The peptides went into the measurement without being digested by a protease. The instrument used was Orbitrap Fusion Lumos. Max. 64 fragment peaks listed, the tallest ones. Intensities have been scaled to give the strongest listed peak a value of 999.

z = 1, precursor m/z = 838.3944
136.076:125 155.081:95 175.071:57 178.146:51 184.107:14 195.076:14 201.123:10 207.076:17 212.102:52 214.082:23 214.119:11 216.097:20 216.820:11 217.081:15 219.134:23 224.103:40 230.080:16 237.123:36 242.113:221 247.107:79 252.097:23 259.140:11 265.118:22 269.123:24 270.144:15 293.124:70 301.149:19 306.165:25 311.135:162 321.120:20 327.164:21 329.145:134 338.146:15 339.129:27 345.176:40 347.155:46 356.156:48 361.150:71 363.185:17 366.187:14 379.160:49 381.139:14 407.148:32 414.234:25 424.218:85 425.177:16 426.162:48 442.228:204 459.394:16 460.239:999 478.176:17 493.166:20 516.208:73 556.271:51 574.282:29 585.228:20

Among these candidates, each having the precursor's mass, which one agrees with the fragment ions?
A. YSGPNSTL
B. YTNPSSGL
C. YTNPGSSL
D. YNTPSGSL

C fits best. Matched b and y fragment ions: 0 for A, 5 for B, 7 for C and 4 for D.

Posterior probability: 0.99
Ion assignments:
- immonium Y, 136.076
- PG internal, 155.081
- SS internal, 175.071
- NP-CO internal, 184.107
- y2-H2O, 201.123
- NP internal, 212.102
- TN internal, 216.097
- y2, 219.134
- PGS-H2O internal, 224.103
- a2, 237.123
- PGS internal, 242.113
- b2, 265.118
- NPG internal, 269.123
- y3, 306.165
- PGSS internal, 329.145
- y4-H2O, 345.176
- NPGS internal, 356.156
- y4, 363.185
- b3, 379.160
- y5-H2O, 442.228
- y5, 460.239
- b5-NH3, 516.208
- y6-H2O, 556.271
- y6, 574.282